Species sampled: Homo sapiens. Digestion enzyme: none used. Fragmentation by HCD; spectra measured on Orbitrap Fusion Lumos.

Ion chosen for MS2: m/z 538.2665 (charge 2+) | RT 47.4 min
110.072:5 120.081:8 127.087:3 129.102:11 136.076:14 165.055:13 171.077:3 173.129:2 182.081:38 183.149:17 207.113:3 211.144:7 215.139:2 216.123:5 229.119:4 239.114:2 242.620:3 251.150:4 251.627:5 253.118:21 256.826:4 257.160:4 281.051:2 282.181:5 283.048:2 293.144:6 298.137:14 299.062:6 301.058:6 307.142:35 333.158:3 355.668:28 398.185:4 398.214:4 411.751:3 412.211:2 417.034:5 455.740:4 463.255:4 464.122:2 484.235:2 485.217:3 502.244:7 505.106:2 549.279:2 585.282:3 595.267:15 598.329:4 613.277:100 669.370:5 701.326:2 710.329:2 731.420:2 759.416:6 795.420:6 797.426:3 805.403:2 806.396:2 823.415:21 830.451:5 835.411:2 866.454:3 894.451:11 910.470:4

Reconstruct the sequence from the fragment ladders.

The 2+ precursor ion, m/z 538.2665, has neutral mass 1074.518 Da.

Beginning at water plus a proton (19.018), read the y ions from the C-terminus:
y1 182.081: +163.063 = Y
y2 253.118: +71.037 = A
y4 463.255: +210.137 = possibly L/I + P (order not shown)
Whole peptide (MH+) minus the last y ion: 612.27 = a stretch of undetermined residues

b-ion series, N-terminus onward, starting at 1.007 (a proton):
b2 251.150: +250.143 = possibly H + L/I (order not shown)
b3 398.185: +147.035 = M(+15.99)
b4 485.217: +87.032 = S
b5 613.277: +128.060 = Q
b6 710.329: +97.052 = P
b7 823.415: +113.086 = L/I
b8 894.451: +71.036 = A
Step from the final b ion to the whole peptide (MH+ - H2O): 163.06 = Y

Partial sequence: [250.143 Da]M[Oxidation]SQPLAY. Each L may be isoleucine.

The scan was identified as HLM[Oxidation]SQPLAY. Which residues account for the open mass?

250.143: HL, 250.143 by calculation
The peptide's calculated mass is 1074.517 Da.

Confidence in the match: almost certain, 99%
Labelled peaks: y1 +Y 182.081; y2 +A 253.118; y4 +PL 463.255; b2 +HL 251.150; b3 +M[Oxidation] 398.185; b4 +S 485.217; b5 +Q 613.277; b5++ 307.142; b6 +P 710.329; b6++ 355.668; b7 +L 823.415; b7++ 412.211; b8 +A 894.451; b5-CH4SO 549.279; b5-H2O 595.267; b5-H2O++ 298.137; b7-CH4SO 759.416; b7-H2O 805.403; b8-CH4SO 830.451; a5 585.282; a7 795.420; a8 866.454; internal PL-CO 183.149; internal PL 211.144; internal PLA 282.181; immonium H 110.072; immonium Y 136.076